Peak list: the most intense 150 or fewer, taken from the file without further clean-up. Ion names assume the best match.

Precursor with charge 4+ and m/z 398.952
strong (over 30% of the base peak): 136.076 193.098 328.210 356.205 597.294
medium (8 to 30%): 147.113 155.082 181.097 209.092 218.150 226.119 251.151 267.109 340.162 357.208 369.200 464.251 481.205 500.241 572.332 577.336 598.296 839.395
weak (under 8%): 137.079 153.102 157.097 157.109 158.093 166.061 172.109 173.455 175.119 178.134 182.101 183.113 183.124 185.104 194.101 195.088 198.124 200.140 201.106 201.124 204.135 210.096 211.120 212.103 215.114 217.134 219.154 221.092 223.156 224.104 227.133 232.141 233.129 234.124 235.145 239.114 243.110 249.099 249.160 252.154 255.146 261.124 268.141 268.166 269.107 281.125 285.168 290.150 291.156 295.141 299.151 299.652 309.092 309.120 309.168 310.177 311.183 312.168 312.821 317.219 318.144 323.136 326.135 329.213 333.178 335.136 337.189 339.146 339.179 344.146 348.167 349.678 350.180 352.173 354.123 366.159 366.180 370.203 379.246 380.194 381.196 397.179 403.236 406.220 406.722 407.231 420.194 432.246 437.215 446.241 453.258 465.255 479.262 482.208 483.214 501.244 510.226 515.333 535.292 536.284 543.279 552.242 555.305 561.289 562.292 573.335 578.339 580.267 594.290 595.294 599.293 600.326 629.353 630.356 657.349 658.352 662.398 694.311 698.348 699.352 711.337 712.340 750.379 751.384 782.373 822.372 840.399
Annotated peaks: y1 175.119 | y2 232.141 | y3 369.200 | y3^2 185.104 | y4 500.241 | y5 597.294 | y5^2 299.151 | y6 711.337 | y7 782.373 | y8 839.395 | y9^3 312.821 | b3 285.168 | b4 356.205 | b5 453.258 | b5^2 227.133 | b6 600.326 | b7 657.349 | b9^2 406.220 | y1-18 157.109 | y1-17 158.093 | y2-17 215.114 | y3-17 352.173 | y5-17 580.267 | y6-17 694.311 | y8-17 822.372 | b2-17 211.120 | b3-17 268.141 | b4-17 339.179 | a4 328.210 | a6 572.332 | a7 629.353 | int(GPG) 212.103 | int(GAP) 226.119 | int(GAN) 243.110 | int(PGAN) 340.162 | int(PMH) 366.159 | int(PGANP) 437.215 | y5^2+i 299.652 | a4+i 329.213 | b4+i 357.208 | y3+i 370.203 | y4+i 501.244 | a6+i 573.335 | y5+i 598.296 | a7+i 630.356 | b7+i 658.352 | y6+i 712.340 | y8+i 840.399
Proposed sequence: RAGAPFGPGANPMHGR
Estimated confidence: 99%
Other possibilities: none in contention
Share of listed intensity explained: 46% | Order taken from the database: R1-G3

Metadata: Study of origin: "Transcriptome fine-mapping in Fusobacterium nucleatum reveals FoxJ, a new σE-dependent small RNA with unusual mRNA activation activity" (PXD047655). Sampled organism(s): Fusobacterium nucleatum subsp. nucleatum ATCC 23726. Digested with trypsin. For these measurements the instrument was Orbitrap Fusion and fragmentation was done by HCD.